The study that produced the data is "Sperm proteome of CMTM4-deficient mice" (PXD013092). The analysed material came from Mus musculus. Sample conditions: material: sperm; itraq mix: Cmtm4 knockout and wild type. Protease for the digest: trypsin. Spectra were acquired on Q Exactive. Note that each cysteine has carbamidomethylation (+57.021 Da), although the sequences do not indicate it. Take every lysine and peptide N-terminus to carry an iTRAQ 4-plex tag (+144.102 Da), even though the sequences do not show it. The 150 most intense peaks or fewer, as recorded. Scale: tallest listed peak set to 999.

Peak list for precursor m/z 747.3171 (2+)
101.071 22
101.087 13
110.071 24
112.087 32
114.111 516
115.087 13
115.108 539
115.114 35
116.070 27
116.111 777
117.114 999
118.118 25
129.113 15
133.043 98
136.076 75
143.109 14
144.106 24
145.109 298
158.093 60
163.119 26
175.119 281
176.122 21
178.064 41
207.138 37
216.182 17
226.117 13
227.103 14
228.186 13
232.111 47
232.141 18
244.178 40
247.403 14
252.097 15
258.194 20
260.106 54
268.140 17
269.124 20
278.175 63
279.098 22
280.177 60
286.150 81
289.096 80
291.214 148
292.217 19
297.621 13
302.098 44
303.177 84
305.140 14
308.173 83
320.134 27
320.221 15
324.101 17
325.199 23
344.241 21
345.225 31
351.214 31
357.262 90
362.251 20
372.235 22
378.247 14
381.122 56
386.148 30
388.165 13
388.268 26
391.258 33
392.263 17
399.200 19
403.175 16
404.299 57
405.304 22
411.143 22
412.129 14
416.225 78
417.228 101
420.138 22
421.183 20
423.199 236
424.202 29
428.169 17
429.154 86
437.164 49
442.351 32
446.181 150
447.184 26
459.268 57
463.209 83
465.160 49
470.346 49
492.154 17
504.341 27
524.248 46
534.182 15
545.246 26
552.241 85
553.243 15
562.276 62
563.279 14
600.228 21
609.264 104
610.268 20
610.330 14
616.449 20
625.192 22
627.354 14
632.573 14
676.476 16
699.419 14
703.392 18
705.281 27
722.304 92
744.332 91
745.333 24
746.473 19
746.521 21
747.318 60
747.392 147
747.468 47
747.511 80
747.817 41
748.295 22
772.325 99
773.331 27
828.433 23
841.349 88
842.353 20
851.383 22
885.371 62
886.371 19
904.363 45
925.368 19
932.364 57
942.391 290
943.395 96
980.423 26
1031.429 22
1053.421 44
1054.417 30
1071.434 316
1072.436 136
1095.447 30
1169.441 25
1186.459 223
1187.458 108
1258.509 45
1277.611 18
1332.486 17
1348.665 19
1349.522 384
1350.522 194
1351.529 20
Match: YDEGYCVCQR 99%
Modifications: only the fixed ones
Molecular formula: C59[13C]3H92N17[15N]O21S2
Calculated mass: 1492.6197 Da
Precursor mass error: -0.0 ppm
Bond coverage: 9 of 9
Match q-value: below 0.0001
Protein: A disintegrin and metallopeptidase domain 6B (Adam6b, Q6IMH7)
Residues: 358-367
Precursor neutral mass: 1492.620 Da
Peak annotations:
y1	175.119
y2	303.177
y3	463.209
y4	562.276
y5	722.304
y6	885.371
y7	942.391
y8	1071.434
y9	1186.459
b1	308.173
b2	423.199
b3	552.241
b4	609.264
b5	772.325
b6	932.364
b7	1031.429
y1-NH3	158.093
y2-NH3	286.150
y3-NH3	446.181
y4-NH3	545.246
y5-NH3	705.281
y7-NH3	925.368
y8-H2O	1053.421
y9-NH3	1169.441
a1	280.177
a3	524.248
a5	744.332
a6	904.363
precursor^2	747.318
internal CV-CO	232.111
internal CV	260.106
internal CQ	289.096
internal DEG	302.098
internal YC	324.101
internal GYC	381.122
internal VCQ	388.165
internal CVC	420.138
internal DEGY	465.160
immonium Q	101.071
immonium R-NH3	112.087
immonium R	129.113
immonium C(cam)	133.043
immonium Y	136.076
tag ion	145.109
tag reporter	114.111
tag reporter	115.108
tag reporter	115.114
tag reporter	116.111
tag reporter	117.114
tag reporter iso1	118.118
y1 iso1	176.122
b2 iso1	424.202
y3-NH3 iso1	447.184
b3 iso1	553.243
y4 iso1	563.279
b4 iso1	610.268
a5 iso1	745.333
b5 iso1	773.331
y6 iso1	886.371
y7 iso1	943.395
y8-H2O iso1	1054.417
y8 iso1	1072.436
y9 iso1	1187.458